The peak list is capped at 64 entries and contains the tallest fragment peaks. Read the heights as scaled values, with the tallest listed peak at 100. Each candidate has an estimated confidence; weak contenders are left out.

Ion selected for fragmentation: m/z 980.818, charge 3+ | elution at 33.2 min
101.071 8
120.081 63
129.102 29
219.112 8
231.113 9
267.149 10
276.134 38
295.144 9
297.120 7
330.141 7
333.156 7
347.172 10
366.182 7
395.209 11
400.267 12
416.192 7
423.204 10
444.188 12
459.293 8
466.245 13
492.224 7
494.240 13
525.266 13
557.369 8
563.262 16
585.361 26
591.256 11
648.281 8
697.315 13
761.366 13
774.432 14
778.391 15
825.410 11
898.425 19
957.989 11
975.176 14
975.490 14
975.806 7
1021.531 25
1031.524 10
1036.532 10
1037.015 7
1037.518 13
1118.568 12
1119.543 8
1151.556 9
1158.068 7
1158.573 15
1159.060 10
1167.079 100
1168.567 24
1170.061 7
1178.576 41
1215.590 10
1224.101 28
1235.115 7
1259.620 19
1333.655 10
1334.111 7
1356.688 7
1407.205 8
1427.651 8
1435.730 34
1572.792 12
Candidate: GAFFANPC(+71.04)FTQIHPTCIPVKGDYQSK
Confidence in the match: fair
Precursor neutral mass: 2939.432 Da
Annotated peaks:
* 101.071 = a2
* 120.081 = imm. F
* 129.102 = y1-H2O
* 219.112 = AF internal
* 267.149 = FF-CO internal
* 276.134 = b3
* 295.144 = FF internal
* 333.156 = FAN internal
* 366.182 = AFF internal
* 395.209 = a4
* 423.204 = b4
* 466.245 = a5
* 494.240 = b5
* 525.266 = y4
* 591.256 = b6-NH3
* 648.281 = PC(+71.04)FTQ internal
* 697.315 = y6
* 761.366 = PC(+71.04)FTQI internal
* 778.391 = y14-NH3++
* 825.410 = y7
* 957.989 = y17++
* 1021.531 = y9
* 1031.524 = y18++
* 1158.068 = y20-H2O++
* 1158.573 = y20-NH3++
* 1167.079 = y20++
* 1215.590 = y21-NH3++
* 1224.101 = y21++
* 1259.620 = y22++
* 1435.730 = y13
* 1572.792 = y14

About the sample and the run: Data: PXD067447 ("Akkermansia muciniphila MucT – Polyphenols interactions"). The sample was sourced from Akkermansia muciniphila ATCC BAA-835. Conditions of this sample: strain: MucT (ATCC BAA-835); material: cells; medium: basal medium; treatment: vehicle control; time: 12 h. Peptides were produced with trypsin as the protease. Spectra from Orbitrap Exploris 480, fragmentation method HCD.